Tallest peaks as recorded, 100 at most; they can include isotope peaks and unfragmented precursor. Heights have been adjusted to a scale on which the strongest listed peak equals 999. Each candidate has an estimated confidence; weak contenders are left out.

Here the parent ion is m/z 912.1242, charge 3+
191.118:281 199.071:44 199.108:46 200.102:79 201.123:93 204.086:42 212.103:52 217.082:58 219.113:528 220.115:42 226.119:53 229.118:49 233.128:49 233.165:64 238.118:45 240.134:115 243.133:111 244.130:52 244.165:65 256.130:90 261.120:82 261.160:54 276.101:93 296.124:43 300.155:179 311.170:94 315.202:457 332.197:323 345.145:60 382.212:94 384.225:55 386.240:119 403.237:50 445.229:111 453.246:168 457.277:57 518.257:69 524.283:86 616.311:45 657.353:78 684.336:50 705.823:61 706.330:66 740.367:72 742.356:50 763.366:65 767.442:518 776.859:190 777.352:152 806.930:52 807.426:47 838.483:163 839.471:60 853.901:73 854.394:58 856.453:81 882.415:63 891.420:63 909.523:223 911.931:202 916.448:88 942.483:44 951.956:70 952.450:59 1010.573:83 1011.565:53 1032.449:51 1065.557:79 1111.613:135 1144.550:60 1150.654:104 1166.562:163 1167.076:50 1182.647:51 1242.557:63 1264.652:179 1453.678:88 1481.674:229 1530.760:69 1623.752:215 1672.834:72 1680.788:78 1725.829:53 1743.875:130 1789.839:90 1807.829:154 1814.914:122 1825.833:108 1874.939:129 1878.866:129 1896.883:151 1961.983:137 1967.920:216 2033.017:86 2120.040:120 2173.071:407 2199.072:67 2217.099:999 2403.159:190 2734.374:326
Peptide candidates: unassigned

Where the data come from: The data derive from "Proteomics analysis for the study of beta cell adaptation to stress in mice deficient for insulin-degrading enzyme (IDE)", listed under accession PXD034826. The specimen is from Mus musculus. The sample: strain: NOD; material: pancreatic islets. Protein digestion was performed with trypsin. Instrument: timsTOF. Processing: isotope clusters collapsed and converted to charge 1; other peaks left as measured.